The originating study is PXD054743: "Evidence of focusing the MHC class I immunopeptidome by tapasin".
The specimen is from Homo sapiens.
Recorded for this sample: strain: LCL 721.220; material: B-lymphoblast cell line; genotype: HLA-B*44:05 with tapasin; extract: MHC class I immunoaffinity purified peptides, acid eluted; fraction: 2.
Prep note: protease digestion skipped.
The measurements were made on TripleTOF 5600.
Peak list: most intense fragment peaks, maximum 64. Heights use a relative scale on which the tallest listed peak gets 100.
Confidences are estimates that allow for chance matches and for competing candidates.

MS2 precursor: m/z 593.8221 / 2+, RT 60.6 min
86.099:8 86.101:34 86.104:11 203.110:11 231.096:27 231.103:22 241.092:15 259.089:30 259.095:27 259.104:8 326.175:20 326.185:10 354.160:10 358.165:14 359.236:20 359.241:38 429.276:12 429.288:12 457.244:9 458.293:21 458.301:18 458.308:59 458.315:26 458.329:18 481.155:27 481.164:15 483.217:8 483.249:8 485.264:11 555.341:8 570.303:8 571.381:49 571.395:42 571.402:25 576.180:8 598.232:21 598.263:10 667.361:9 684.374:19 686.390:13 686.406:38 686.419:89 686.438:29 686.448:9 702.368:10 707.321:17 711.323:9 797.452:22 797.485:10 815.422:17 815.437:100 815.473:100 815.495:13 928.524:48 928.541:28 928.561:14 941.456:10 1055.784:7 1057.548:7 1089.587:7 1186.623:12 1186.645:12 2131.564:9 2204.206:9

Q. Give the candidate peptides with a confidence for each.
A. EEIEDLVARL - 90%; else EELRRLEEL - 5%
More than one peptide fits the precursor and some of the fragments.

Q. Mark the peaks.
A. y7 = 815.473; y6 = 686.419; y4 = 458.308; y5 = 571.395; y3 = 359.241; y8 = 928.541; b2 = 259.095; a2 = 231.096; y7-H2O = 797.452; b5-H2O = 598.232; b3-H2O = 354.160; b6-H2O = 711.323; imm(L/I) = 86.099; b4-H2O = 483.217

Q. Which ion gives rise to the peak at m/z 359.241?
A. The annotation at m/z 359.241 is y3, which stands for the last 3 residues (ARL), charge 1+.

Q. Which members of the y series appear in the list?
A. y3, y4, y5, y6, y7 and y8.

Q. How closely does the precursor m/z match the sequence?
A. Theoretical m/z = 593.8193, thus error = +4.7 ppm.

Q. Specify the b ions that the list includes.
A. b2.